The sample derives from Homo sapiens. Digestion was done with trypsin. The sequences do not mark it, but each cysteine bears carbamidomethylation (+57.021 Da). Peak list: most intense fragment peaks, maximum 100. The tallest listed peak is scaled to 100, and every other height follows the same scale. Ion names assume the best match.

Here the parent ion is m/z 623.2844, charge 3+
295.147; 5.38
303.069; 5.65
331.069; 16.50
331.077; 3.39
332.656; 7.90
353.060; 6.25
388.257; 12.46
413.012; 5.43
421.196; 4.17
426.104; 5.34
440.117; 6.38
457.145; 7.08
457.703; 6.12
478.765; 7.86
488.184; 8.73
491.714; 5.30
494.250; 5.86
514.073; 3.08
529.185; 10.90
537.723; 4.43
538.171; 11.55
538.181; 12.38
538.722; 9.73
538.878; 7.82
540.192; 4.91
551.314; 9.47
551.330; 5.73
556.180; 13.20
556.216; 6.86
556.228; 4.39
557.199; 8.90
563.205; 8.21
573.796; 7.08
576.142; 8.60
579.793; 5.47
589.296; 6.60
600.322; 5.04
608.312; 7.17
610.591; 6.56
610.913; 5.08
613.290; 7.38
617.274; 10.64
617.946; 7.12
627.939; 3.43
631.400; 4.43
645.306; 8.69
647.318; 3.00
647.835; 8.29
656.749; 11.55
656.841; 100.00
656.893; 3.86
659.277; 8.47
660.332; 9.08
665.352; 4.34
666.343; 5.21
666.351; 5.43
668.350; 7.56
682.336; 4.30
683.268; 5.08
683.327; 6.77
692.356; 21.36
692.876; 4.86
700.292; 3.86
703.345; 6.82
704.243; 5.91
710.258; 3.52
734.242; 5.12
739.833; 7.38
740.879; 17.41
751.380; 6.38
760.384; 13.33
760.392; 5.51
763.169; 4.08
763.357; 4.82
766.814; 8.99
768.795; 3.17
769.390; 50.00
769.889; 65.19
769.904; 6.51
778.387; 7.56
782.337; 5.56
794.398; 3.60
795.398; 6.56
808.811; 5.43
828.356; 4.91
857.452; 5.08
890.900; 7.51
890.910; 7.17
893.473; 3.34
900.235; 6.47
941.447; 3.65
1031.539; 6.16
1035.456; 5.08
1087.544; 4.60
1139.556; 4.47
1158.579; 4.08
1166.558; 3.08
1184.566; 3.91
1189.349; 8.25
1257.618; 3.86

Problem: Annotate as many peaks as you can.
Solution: y4 (388.257), y5 +Y (551.314), y6 +D (666.343), y7 +Q (794.398), y8 +V (893.473), y10 +GH (1087.544), y11 +A (1158.579), y11++ (579.793), y12++ +G (608.312), y13++ +P (656.841), y14++ +A (692.356), y15++ +P (740.879), y16++ +G (769.390), y17++ +Y[+79.9663] (890.910), b2 +SY[+79.9663] (331.069), b5 +GPA (556.180), b7 +PG (710.258), b10++ +AGH (488.184), b11++ +V (537.723), b13++ +QD (659.277), y13-H2O++ (647.835), y16-H2O++ (760.384), b5-H2O (538.171), a2 (303.069), p-H2O+++ (617.274), y16++ iso1 (769.889)

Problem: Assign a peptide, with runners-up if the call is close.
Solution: SY[+79.9663]GPAPGAGHVQDYGALK
Estimated confidence: confident
Next best: none found

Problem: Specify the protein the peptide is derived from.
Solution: Isoform 2 of Aminoacyl tRNA synthase complex-interacting multifunctional protein 2 (AIMP2, Q13155-2), residues 34 to 51.